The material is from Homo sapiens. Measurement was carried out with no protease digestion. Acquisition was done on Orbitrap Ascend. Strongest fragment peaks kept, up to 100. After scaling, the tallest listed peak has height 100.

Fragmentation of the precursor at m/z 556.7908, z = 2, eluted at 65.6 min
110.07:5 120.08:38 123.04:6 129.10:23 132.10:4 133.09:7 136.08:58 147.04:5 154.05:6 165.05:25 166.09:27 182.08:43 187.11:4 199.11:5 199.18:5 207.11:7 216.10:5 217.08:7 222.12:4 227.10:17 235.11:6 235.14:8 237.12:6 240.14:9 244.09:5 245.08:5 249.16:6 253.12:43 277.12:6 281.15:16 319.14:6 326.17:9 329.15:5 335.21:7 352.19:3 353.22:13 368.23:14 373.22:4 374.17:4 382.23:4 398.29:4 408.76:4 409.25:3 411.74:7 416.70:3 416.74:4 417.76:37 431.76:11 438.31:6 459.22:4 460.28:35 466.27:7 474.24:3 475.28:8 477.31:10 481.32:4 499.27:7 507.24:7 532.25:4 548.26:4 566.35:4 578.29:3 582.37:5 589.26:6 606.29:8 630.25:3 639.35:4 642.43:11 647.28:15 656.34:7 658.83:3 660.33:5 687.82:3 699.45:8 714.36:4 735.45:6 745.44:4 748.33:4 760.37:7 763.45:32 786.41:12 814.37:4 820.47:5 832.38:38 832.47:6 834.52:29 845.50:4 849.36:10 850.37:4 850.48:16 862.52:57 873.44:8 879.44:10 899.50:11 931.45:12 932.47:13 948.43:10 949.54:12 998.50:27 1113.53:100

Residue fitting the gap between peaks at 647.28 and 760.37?
The gap comes to 113.09. The residue that fits is leucine or isoleucine (L/I), residue mass 113.08.

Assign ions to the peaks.
182.08 -> y1 +Y; 319.14 -> y2 +H; 532.25 -> y4 +VN; 647.28 -> y5 +D; 760.37 -> y6 +I; 873.44 -> y7 +L; 240.14 -> b2 +[Gln->pyro-Glu]-QK; 353.22 -> b3 +L; 630.25 -> y5-17; 222.12 -> b2-18; 335.21 -> b3-18; 110.07 -> immonium H; 136.08 -> immonium Y

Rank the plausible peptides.
  [Gln->pyro-Glu]-QKLIDVNHY (confidence 99%)
Further peaks fit a co-eluting peptide: SKDQFPEVY [z=2] - 281.15 -> y2; 459.22 -> b4; 507.24 -> y4; 606.29 -> b5; 832.38 -> b7; 931.45 -> b8